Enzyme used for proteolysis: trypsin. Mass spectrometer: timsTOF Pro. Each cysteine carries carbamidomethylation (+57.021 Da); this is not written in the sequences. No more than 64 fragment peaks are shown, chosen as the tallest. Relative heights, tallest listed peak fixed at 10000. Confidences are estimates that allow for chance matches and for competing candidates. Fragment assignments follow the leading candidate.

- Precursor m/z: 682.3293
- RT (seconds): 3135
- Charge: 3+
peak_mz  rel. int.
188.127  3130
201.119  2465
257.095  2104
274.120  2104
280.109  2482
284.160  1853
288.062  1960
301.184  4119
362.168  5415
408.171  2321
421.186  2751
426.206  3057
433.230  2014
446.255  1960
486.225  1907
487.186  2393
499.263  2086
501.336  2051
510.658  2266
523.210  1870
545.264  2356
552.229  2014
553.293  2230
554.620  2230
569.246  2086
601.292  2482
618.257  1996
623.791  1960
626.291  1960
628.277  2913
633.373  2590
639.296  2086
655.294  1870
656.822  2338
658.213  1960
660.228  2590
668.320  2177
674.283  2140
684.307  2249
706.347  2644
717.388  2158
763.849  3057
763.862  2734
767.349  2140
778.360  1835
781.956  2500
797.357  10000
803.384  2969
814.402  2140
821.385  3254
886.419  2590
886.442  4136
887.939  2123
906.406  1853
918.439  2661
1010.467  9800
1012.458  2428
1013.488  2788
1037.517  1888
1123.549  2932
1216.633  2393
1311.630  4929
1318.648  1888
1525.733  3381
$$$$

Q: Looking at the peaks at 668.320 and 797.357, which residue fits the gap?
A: The gap equals 129.037 and corresponds to glutamate (E), which has a residue mass of 129.043.

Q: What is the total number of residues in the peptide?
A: Length: 17 residues.

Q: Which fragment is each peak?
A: 553.293: y(4), 668.320: y(5), 797.357: y(6), 1010.467: y(8), 1123.549: y(9), 1311.630: y(11), 1525.733: y(13), 886.442: y(15)++, 274.120: b(2), 421.186: b(3), 821.385: b(7), 408.171: y(3)-NH3, 362.168: int(FVD)

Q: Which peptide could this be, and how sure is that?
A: ICFVDVSTLNVEDKDYK
P(correct): 0.99

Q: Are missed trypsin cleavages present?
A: Count: 1. Location: after K14.

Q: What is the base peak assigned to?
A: The annotation at m/z 797.357 is y(6), which stands for the last 6 residues (EDKDYK), charge 1+.

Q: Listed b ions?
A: b2, b3 and b7.

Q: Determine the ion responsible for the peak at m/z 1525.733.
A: Assignment for m/z 1525.733: y(13), i.e. the last 13 residues (DVSTLNVEDKDYK), charge 1+.